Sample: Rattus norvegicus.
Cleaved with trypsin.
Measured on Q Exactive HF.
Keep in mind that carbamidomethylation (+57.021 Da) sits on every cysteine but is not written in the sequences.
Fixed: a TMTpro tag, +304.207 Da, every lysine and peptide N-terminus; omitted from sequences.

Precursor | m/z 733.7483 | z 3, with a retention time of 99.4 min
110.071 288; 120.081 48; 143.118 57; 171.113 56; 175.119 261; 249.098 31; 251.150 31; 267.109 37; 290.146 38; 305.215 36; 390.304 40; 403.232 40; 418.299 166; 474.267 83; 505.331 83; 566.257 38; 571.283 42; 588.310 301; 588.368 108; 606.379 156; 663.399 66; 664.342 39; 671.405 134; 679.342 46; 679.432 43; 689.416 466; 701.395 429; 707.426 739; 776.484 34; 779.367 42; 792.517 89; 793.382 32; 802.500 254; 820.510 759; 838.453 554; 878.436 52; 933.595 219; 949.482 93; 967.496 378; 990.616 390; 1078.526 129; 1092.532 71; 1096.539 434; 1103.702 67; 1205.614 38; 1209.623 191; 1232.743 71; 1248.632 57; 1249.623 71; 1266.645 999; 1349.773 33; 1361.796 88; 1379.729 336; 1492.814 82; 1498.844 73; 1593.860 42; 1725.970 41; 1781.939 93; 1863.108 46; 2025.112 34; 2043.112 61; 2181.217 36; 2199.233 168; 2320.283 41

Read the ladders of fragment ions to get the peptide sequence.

A precursor at m/z 733.7483 with charge 3+ means a neutral mass of 2198.223 Da.

Stepping through the y ions from the C-terminus, beginning from water plus a proton (19.018):
y1 175.119: +156.101 = R
y2 290.146: +115.027 = D
y3 403.232: +113.086 = L/I
y4 474.267: +71.035 = A
y5 588.310: +114.043 = N
y6 701.395: +113.085 = L/I
y7 838.453: +137.058 = H
y8 967.496: +129.043 = E
y9 1096.539: +129.043 = E
y10 1209.623: +113.084 = L/I
y11 1266.645: +57.022 = G
y12 1379.729: +113.084 = L/I
y13 1492.814: +113.085 = L/I
y14 1593.860: +101.046 = T
y16 1781.939: +188.079 = a gap, perhaps G + M, or S + T
Beyond the last y ion, up to the whole peptide (MH+): 417.29 = L/I with the terminal +304.21

b ions read from the N-terminal end; the starting point is a proton (1.007):
b1 418.299: +417.292 = L/I with the terminal +304.21
b2 505.331: +87.032 = S
b3 606.379: +101.048 = T
b4 707.426: +101.047 = T
b5 820.510: +113.084 = L/I
b6 933.595: +113.085 = L/I
b7 990.616: +57.021 = G
b8 1103.702: +113.086 = L/I
b9 1232.743: +129.041 = E
b10 1361.796: +129.053 = E
b11 1498.844: +137.048 = H
b13 1725.970: +227.126 = a gap, perhaps A + R, or L/I + N, or Q + V
b(n) 2025.112: +299.142 = a stretch that the mass alone does not identify
Difference between MH+ less water and the last b ion: 156.11 = R

The matched peptide is ISTTLIGLEEHLNALDR, calculated mass 2198.223 Da. The mass differences alone cannot distinguish L from I.

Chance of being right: 0.99
Assignments: 175.119 [y1], 290.146 [y2], 403.232 [y3], 474.267 [y4], 588.310 [y5], 701.395 [y6], 838.453 [y7], 967.496 [y8], 1096.539 [y9], 1209.623 [y10], 1266.645 [y11], 1379.729 [y12], 1492.814 [y13], 1593.860 [y14], 1781.939 [y16], 418.299 [b1], 505.331 [b2], 606.379 [b3], 707.426 [b4], 820.510 [b5], 933.595 [b6], 990.616 [b7], 1103.702 [b8], 1232.743 [b9], 1361.796 [b10], 1498.844 [b11], 1725.970 [b13], 2025.112 [b16], 571.283 [y5-NH3], 949.482 [y8-H2O], 1078.526 [y9-H2O], 1248.632 [y11-H2O], 1249.623 [y11-NH3], 588.368 [b3-H2O], 689.416 [b4-H2O], 802.500 [b5-H2O], 390.304 [a1], 679.432 [a4], 792.517 [a5], 2199.233 [p], 143.118 [IG-CO internal], 171.113 [IG internal], 249.098 [EH-H2O internal], 251.150 [HL internal], 267.109 [EH internal], 110.071 [imm H], 305.215 [intact tag]